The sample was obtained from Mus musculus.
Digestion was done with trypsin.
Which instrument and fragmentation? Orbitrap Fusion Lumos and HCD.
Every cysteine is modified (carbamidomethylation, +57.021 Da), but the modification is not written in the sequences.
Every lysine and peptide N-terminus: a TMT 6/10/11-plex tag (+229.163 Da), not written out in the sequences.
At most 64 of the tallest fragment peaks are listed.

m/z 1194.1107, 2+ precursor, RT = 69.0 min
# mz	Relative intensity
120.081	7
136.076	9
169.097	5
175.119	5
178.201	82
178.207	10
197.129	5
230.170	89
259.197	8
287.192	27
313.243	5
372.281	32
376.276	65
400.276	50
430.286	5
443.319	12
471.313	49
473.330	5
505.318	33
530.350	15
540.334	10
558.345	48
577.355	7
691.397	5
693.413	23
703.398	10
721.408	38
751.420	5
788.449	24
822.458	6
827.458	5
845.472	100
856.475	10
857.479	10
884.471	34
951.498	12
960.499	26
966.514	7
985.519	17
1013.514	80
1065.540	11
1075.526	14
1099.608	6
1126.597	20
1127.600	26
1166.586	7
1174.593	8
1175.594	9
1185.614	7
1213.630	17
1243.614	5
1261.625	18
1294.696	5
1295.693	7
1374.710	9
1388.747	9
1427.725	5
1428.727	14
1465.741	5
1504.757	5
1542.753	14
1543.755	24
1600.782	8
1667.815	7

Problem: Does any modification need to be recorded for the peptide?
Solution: No, none.

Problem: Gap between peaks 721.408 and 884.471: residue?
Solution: The interval measures 163.063 and matches tyrosine (Y), residue mass 163.063.

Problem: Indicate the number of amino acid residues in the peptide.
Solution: Number of residues: 17.

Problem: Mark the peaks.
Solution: y1 (376.276), y2 (505.318), y3 (691.397), y4 (788.449), y5 (845.472), y6 (960.499), y7 (1075.526), y8 (1174.593), y9 (1261.625), y10 (1374.710), b1 (287.192), b2 (400.276), b3 (471.313), b4 (558.345), b5 (721.408), b6 (884.471), b7 (1013.514), b8 (1126.597), b9 (1213.630), b11 (1427.725), b12 (1542.753), y5-H2O (827.458), y9-H2O (1243.614), b4-H2O (540.334), b5-H2O (703.398), b10-H2O (1294.696), a1 (259.197), a2 (372.281), a3 (443.319), a4 (530.350), a5 (693.413), a6 (856.475), a7 (985.519), Imm-Y (136.076), cleaved tag (230.170), a6 M+1 (857.479), b8 M+1 (1127.600), y8 M+1 (1175.594), b10-H2O M+1 (1295.693), b12 M+1 (1543.755)

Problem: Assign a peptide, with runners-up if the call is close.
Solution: GLASYYEISVDDGPWEK
Match probability: 99%

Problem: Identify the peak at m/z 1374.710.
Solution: m/z 1374.710 corresponds to y10, i.e. the last 10 residues (ISVDDGPWEK), charge 1+.